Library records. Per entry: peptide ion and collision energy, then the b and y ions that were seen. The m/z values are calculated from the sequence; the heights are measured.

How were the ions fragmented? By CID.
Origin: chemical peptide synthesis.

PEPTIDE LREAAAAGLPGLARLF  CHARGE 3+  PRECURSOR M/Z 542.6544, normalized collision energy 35
166.086, 11 <y1>
200.121, 1 <b3 2+>
270.192, 3 <b2>
279.170, 21 <y2>
342.195, 3 <b7 2+>
370.706, 36 <b8 2+>
387.237, 1000 <y7 2+>
399.235, 2 <b3>
427.248, 359 <b9 2+>
435.271, 31 <y3>
443.779, 10 <y8 2+>
470.272, 4 <b4>
472.290, 11 <y9 2+>
475.775, 46 <b10 2+>
504.285, 42 <b11 2+>
506.309, 69 <y4>
507.808, 7 <y10 2+>
560.827, 85 <b12 2+>
596.346, 52 <b13 2+>
612.346, 4 <b6>
614.364, 1 <y13 2+>
619.393, 18 <y5>
674.396, 70 <b14 2+>
676.414, 42 <y6>
678.885, 2 <y14 2+>
683.383, 9 <b7>
730.938, 143 <b15 2+>
740.405, 117 <b8>
773.467, 453 <y7>
853.489, 349 <b9>
886.551, 1 <y8>
943.572, 4 <y9>
1007.563, 3 <b11>

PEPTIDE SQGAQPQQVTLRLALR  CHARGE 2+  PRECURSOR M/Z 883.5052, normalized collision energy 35
273.119, 116 <b3>
288.203, 75 <y2>
344.156, 164 <b4>
359.240, 136 <y3>
471.316, 68 <y8 2+>
472.215, 522 <b5>
472.324, 522 <y4>
535.346, 102 <y9 2+>
569.268, 146 <b6>
599.375, 58 <y10 2+>
628.425, 155 <y5>
647.847, 918 <b12 2+>
647.901, 918 <y11 2+>
697.326, 92 <b7>
704.389, 161 <b13 2+>
739.907, 194 <b14 2+>
741.509, 247 <y6>
747.449, 268 <y13 2+>
775.960, 491 <y14 2+>
796.449, 147 <b15 2+>
825.385, 812 <b8>
839.989, 342 <y15 2+>
842.557, 590 <y7>
924.453, 507 <b9>
941.625, 97 <y8>
1025.501, 175 <b10>
1069.684, 90 <y9>
1138.585, 403 <b11>
1197.743, 43 <y10>
1294.686, 495 <b12>
1294.795, 495 <y11>
1407.770, 126 <b13>
1422.854, 56 <y12>
1478.807, 144 <b14>
1493.891, 14 <y13>
1550.912, 4 <y14>
1591.891, 1000 <b15>

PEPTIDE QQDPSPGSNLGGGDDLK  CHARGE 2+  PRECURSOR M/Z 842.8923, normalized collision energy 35
257.124, 7 <b2>
260.197, 46 <y2>
372.151, 64 <b3>
375.224, 29 <y3>
469.204, 16 <b4>
488.241, 4 <y10 2+>
490.251, 12 <y4>
547.272, 48 <y5>
556.236, 51 <b5>
565.278, 145 <y12 2+>
604.294, 121 <y6>
608.794, 20 <y13 2+>
653.289, 28 <b6>
657.320, 417 <y14 2+>
661.315, 347 <y7>
710.310, 10 <b7>
714.834, 150 <y15 2+>
774.399, 77 <y8>
778.863, 21 <y16 2+>
797.342, 16 <b8>
888.442, 110 <y9>
911.385, 9 <b9>
975.474, 64 <y10>
1024.469, 47 <b10>
1032.496, 41 <y11>
1081.491, 13 <b11>
1129.548, 1000 <y12>
1138.512, 8 <b12>
1195.534, 4 <b13>
1216.580, 24 <y13>
1310.561, 16 <b14>
1313.633, 465 <y14>
1425.588, 73 <b15>
1428.660, 104 <y15>
1538.672, 26 <b16>
1556.719, 5 <y16>